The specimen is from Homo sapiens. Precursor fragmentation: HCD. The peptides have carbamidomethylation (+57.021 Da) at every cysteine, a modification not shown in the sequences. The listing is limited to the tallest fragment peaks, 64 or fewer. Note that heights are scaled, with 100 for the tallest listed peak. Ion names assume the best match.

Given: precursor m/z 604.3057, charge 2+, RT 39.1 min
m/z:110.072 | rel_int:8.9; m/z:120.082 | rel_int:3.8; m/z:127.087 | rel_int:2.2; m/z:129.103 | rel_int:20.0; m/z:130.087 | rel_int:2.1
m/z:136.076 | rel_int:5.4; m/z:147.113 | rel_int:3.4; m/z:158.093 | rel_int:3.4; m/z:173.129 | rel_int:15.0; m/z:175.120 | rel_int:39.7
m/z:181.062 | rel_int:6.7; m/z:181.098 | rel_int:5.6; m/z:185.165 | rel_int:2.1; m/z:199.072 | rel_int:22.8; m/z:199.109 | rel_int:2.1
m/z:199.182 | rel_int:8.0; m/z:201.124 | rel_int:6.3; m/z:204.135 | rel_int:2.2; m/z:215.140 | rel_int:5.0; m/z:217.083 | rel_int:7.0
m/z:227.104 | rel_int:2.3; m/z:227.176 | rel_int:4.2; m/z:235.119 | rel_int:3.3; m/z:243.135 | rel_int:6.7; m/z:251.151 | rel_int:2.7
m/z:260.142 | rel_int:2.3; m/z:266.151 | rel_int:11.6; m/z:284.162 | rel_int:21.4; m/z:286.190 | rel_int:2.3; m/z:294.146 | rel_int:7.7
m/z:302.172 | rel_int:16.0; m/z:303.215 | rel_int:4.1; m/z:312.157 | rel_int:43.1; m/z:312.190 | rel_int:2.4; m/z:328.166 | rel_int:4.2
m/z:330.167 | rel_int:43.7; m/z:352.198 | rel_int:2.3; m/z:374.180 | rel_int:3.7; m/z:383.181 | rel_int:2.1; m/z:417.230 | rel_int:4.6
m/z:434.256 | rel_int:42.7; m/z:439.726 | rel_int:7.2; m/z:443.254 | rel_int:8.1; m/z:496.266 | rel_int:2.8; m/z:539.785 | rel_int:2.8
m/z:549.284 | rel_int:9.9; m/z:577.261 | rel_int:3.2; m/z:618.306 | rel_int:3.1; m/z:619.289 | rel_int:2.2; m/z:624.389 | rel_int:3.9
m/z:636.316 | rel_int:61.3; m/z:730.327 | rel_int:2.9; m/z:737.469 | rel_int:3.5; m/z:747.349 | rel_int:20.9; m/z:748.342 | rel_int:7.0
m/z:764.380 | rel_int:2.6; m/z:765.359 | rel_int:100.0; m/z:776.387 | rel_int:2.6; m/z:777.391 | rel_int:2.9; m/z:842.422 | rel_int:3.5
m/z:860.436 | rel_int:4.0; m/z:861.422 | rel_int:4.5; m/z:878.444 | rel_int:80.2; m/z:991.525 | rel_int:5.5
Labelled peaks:
  158.093 y1-NH3+
  173.129 int SL-CO
  175.120 y1+
  199.072 b2-H2O+
  199.182 int LL-CO
  201.124 int SL
  215.140 int LE-CO
  217.083 b2+
  227.176 int LL
  243.135 int LE
  260.142 int MK
  286.190 y2-NH3+
  302.172 a3+
  303.215 y2+
  312.157 b3-H2O+
  330.167 b3+
  374.180 y6-H2O++
  383.181 y6++
  417.230 y3-NH3+
  434.256 y3+
  439.726 y7++
  443.254 b4+
  496.266 y8++
  539.785 y9++
  549.284 y4+
  618.306 y5-H2O+
  619.289 y5-NH3+
  636.316 y5+
  747.349 y6-H2O+
  765.359 y6+
  860.436 y7-H2O+
  861.422 y7-NH3+
  878.444 y7+
  991.525 y8+
Plausible peptides:
1) [Acetyl]-SSLLESDMKR (99%)
Chemical formula: C49H86N14O19S
Calculated mass: 1206.5914 Da
Error: +4.5 ppm
Species: Homo sapiens
Residues whose order the peaks leave open: none